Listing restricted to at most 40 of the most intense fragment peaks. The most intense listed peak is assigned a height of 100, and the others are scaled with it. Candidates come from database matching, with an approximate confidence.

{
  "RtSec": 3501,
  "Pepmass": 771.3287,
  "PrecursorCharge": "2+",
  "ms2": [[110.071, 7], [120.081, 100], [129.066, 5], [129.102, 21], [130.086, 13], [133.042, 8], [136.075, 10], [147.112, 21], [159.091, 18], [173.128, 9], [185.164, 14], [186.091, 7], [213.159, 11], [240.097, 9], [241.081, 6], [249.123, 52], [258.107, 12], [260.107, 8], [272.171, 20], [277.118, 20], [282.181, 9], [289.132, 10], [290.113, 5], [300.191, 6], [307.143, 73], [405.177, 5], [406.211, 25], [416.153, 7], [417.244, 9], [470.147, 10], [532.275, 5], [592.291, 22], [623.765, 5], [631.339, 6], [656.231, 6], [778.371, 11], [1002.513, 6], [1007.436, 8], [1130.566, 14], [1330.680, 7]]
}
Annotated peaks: 120.081 -> Imm-F, 129.102 -> y1-H2O+, 130.086 -> y1-NH3+, 133.042 -> Imm-C(cam), 147.112 -> y1+, 159.091 -> Imm-W, 240.097 -> int. EQ-H2O, 249.123 -> a2+, 258.107 -> int. EQ, 260.107 -> int. VC[Carbamidomethyl], 277.118 -> b2+, 289.132 -> y2-H2O+, 290.113 -> y2-NH3+, 307.143 -> y2+, 405.177 -> b3+, 406.211 -> y3+, 416.153 -> int. NDW, 592.291 -> y4+, 623.765 -> y9-H2O++, 778.371 -> y5+, 1007.436 -> y7+
Proposed sequence: FEQENDWWVC[Carbamidomethyl]K isolated at M+1
Reliability: 0.90
PTMs: carbamidomethylation on C10
Monoisotopic mass: 1539.6453 Da
Share of listed intensity explained: 73%
Bond coverage: 8 of 10
Organism: Homo sapiens
Measured neutral mass: 1540.643 Da (M+1 peak)
Residues the ladder does not order: F1-E2, N5-D6

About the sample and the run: The sample is from Homo sapiens. Sample details: clinical group: rheumatoid arthritis; material: CD56+ NK cells; method: LC-MS/MS Q Exactive. The peptide ions were fragmented by HCD.